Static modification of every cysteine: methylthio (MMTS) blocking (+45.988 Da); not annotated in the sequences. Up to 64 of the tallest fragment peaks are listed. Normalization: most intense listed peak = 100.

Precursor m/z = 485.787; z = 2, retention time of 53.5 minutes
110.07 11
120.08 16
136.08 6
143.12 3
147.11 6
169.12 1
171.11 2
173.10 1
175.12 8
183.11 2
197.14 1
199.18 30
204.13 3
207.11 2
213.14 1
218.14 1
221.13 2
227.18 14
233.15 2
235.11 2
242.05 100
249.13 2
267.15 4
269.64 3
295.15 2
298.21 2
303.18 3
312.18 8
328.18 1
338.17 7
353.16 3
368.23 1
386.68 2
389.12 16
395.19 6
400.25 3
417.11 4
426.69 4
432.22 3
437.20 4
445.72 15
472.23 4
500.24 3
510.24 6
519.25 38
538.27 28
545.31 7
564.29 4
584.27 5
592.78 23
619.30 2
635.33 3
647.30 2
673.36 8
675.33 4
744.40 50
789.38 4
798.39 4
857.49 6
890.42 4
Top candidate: IIAQLEQR
Estimated confidence: confident, 99%
Lower-ranked matches: none close
Elemental formula: C42H75N13O13
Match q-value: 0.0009
From protein: Myosin-3 (HPBE_LOCUS11362, A0A183FTG3)
Residues: 1870-1877
Organism: Heligmosomoides polygyrus
Marked peaks: y6 744.40 | a2 199.18 | b2 227.18 | y5 673.36 | y1 175.12 | y4 545.31 | y7 857.49 | y3 432.22 | y2 303.18 | b3 298.21 | y5-H2O(2+) 328.18

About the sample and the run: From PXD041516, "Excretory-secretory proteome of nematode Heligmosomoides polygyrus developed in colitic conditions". The sample was sourced from Heligmosomoides polygyrus bakeri. L4 larvae collected 6 days post infection, cultured in vitro by sex; excretory-secretory proteins trypsin digested; LC-MS/MS on LTQ Orbitrap Elite (HCD); Mascot search against NCBInr Nematoda. Protein digestion was performed with trypsin. The mass spectrometer was LTQ Orbitrap Elite.